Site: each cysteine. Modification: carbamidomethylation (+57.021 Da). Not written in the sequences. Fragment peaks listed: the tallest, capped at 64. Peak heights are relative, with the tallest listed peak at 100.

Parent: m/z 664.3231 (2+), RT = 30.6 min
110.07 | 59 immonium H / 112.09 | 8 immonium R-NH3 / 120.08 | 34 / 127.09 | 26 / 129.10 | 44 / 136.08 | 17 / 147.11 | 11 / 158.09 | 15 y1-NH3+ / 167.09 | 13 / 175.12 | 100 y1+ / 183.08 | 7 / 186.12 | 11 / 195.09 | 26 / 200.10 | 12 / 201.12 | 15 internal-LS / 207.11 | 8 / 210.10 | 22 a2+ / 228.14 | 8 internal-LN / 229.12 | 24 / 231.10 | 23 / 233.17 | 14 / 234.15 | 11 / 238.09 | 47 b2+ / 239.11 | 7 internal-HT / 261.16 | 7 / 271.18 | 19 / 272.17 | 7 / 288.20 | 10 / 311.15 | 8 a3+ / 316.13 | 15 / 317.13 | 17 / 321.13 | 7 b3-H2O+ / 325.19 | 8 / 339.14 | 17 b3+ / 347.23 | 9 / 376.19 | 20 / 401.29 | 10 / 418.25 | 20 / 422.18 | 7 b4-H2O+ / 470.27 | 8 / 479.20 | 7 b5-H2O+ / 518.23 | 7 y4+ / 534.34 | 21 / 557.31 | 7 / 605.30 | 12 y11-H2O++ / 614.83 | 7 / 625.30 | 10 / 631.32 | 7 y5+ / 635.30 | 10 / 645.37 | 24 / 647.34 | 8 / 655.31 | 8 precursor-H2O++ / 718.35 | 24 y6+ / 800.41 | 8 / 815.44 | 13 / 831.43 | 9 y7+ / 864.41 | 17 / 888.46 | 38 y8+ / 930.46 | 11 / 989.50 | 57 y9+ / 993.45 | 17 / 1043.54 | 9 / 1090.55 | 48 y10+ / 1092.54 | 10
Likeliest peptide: (+43.01)-GHTTGLSLNNDR (confidence 99%)
Bond coverage: 8 of 11
Order not shown by the fragments: G1-H2, N9-D11

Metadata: The sample is from Homo sapiens. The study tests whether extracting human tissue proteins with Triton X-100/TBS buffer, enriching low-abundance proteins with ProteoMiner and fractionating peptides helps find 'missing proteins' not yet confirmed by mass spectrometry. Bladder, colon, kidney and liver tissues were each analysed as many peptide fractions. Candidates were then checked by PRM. Peptides were produced with trypsin as the protease. Fragmentation type: HCD.